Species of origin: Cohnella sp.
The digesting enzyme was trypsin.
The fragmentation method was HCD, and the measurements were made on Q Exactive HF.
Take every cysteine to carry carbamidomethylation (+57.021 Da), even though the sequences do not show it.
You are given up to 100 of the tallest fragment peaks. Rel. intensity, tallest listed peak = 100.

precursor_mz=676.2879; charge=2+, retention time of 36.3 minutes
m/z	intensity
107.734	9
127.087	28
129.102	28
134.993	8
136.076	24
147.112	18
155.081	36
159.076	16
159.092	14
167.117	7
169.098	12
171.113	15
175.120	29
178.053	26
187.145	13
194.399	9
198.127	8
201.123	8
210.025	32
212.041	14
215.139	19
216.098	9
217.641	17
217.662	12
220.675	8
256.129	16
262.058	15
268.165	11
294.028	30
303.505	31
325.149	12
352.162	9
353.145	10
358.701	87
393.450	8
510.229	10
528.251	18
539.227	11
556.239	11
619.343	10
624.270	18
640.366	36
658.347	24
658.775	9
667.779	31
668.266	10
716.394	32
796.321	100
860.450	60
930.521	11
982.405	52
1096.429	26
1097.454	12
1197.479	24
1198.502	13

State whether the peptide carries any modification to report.
Modifications to report: none.

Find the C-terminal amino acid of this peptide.
R, arginine.

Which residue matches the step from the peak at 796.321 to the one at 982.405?
The difference is 186.084, which corresponds to tryptophan (W), residue mass 186.079.

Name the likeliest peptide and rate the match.
GPTNWGDNYGDR
Certainty: 0.99
Also possible: none found

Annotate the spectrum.
127.087 a2, 136.076 immonium Y, 155.081 b2, 159.092 immonium W, 175.120 y1, 256.129 b3, 352.162 b4-H2O, 353.145 b4-NH3, 510.229 y4, 539.227 b5-NH3, 624.270 y5, 667.779 parent-NH3^2, 796.321 y7, 982.405 y8, 1096.429 y9, 1197.479 y10

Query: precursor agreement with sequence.
The calculated m/z equals 676.2867; accordingly, the error equals +1.7 ppm.

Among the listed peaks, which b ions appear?
b2 and b3.

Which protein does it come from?
Fibronectin type III domain-containing protein (KB449_08990, A0ABT6TE32, Cohnella hashimotonis), residues 1036 to 1047.